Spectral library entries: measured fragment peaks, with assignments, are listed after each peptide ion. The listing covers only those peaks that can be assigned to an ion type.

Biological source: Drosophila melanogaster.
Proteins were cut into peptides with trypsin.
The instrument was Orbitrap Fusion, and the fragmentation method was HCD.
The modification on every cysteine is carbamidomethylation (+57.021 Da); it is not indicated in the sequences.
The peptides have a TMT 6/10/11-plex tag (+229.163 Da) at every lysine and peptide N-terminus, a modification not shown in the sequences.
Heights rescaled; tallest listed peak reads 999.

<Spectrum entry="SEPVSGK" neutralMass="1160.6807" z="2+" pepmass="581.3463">
<masses>230.169 289.206 317.201 376.275 418.249 433.297 446.244 520.328 543.297 572.346 614.372 619.397 642.364 716.449 729.398 845.496</masses>
<heights>999 54 122 315 151 102 264 175 38 58 64 36 67 385 45 47</heights>
<ann>"cleaved tag" "a1" "b1" "y1" "a2" "y2" "b2" "y3" "b3" "precursor-H2O++" "a4" "y4" "b4" "y5" "b5" "y6"</ann>
</Spectrum>
Posterior probability: 99%